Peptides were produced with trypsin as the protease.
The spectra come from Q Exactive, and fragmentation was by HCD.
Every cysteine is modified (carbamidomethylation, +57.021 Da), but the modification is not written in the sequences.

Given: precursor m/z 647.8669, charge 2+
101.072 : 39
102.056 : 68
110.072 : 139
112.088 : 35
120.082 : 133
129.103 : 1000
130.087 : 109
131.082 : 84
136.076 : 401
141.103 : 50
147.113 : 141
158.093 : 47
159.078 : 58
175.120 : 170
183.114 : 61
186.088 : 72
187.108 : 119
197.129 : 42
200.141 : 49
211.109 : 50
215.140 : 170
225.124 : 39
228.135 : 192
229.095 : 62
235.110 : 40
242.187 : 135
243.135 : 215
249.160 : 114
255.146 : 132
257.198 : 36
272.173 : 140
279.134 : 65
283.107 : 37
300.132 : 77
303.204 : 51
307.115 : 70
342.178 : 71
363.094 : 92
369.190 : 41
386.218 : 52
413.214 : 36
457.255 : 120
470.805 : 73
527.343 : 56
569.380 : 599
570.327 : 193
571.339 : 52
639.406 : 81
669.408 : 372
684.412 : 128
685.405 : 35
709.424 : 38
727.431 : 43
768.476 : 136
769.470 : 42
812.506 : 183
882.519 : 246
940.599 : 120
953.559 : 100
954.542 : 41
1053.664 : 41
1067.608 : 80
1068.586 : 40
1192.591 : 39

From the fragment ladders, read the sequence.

Precursor neutral mass is 1293.719 Da (m/z 647.8669, charge state 2+).

y series, reading in from the C-terminus, initial value water plus a proton (19.018):
y1 175.120: +156.102 = R
y2 272.173: +97.053 = P
y3 386.218: +114.045 = N
y4 457.255: +71.037 = A
y6 669.408: +212.153 = a gap, perhaps L/I + V
y7 768.476: +99.068 = V
y8 882.519: +114.043 = N
y9 953.559: +71.040 = A
y10 1067.608: +114.049 = N
MH+ exceeds the last y ion by 227.12, corresponding to a gap, perhaps A + R, or L/I + N, or Q + V

From a start of one proton (1.007), the b ions read from the N-terminal end:
b2 228.135: +227.128 = a gap, perhaps A + R, or L/I + N, or Q + V
b3 342.178: +114.043 = N
b4 413.214: +71.036 = A

Result: [227.128]NANV[212.153]ANPR, incomplete where a mass is shown.

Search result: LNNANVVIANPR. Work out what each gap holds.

LN weighs 227.127, for the gap of 227.128.
VI weighs 212.152, for the gap of 212.153.
Whole peptide: calculated 1293.715 Da, measured 1293.719.

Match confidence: 0.99
Identified fragments:
m/z 175.120: y1
m/z 272.173: y2
m/z 386.218: y3
m/z 457.255: y4
m/z 669.408: y6
m/z 768.476: y7
m/z 882.519: y8
m/z 953.559: y9
m/z 1067.608: y10
m/z 228.135: b2
m/z 342.178: b3
m/z 413.214: b4
m/z 158.093: y1-NH3
m/z 255.146: y2-NH3
m/z 369.190: y3-NH3
m/z 211.109: b2-NH3
m/z 200.141: a2
m/z 300.132: int. NNA
m/z 112.088: R-NH3 immonium